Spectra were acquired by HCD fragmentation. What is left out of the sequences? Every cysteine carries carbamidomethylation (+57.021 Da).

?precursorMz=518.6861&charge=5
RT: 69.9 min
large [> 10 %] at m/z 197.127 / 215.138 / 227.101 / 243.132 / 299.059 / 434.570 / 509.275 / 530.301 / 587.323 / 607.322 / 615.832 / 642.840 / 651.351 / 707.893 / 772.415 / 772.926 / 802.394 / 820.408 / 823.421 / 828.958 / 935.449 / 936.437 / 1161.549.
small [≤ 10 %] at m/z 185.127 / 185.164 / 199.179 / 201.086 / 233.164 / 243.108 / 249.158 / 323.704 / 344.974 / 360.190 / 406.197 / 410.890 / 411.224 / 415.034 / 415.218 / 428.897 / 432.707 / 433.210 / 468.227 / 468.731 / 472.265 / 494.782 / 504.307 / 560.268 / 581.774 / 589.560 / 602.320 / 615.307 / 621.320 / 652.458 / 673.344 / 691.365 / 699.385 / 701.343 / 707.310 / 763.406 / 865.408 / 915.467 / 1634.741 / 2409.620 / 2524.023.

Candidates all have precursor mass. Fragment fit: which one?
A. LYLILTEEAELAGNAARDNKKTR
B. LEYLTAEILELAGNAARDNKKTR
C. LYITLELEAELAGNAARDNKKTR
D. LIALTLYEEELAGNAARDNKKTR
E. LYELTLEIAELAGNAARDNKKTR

Choice B, LEYLTAEILELAGNAARDNKKTR. Matching b and y ions: 11 for A, 16 for B, 11 for C, 11 for D and 12 for E.

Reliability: 0.99
Labelled peaks: 185.127 = int. LA | 201.086 = int. AE | 215.138 = a2 | 243.108 = int. AGN | 243.132 = b2 | 323.704 = y5++ | 406.197 = b3 | 410.890 = y11+++ | 411.224 = y11+++ isotope | 415.218 = int. LTAE | 434.570 = y12+++ | 472.265 = y13+++ | 494.782 = y8++ | 530.301 = y9++ | 587.323 = y10++ | 602.320 = b5-H2O | 607.322 = y11-NH3++ | 615.832 = y11++ | 642.840 = y12-NH3++ | 651.351 = y12++ | 673.344 = b6-H2O | 691.365 = b6 | 699.385 = y13-NH3++ | 707.893 = y13++ | 763.406 = y14-H2O++ | 772.415 = y14++ | 802.394 = b7-H2O | 820.408 = b7 | 828.958 = y15++ | 915.467 = b8-H2O